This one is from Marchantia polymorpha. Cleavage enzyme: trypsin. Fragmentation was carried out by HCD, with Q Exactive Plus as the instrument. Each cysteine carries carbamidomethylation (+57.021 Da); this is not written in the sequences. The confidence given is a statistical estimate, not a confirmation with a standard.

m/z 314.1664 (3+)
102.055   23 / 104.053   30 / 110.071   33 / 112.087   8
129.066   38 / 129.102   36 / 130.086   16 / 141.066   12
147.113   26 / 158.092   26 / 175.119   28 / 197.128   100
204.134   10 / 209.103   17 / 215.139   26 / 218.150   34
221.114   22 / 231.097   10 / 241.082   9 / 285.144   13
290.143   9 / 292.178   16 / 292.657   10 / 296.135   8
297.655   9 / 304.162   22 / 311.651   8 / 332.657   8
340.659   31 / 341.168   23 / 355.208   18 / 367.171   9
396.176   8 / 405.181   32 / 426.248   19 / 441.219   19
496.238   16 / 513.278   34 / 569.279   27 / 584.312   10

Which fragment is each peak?
102.055 a1, 110.071 immonium H, 129.102 y1-H2O, 130.086 y1-NH3, 147.113 y1, 215.139 a2, 218.150 y2, 292.657 y6++, 296.135 int SAH, 341.168 y7-NH3++, 355.208 y3, 367.171 int ASAH, 426.248 y4, 513.278 y5, 584.312 y6

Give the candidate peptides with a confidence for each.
{"EINASAHAK": "99%"}

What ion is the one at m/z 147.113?
m/z 147.113 is due to y1, that is, the last residue (K), charge 1+.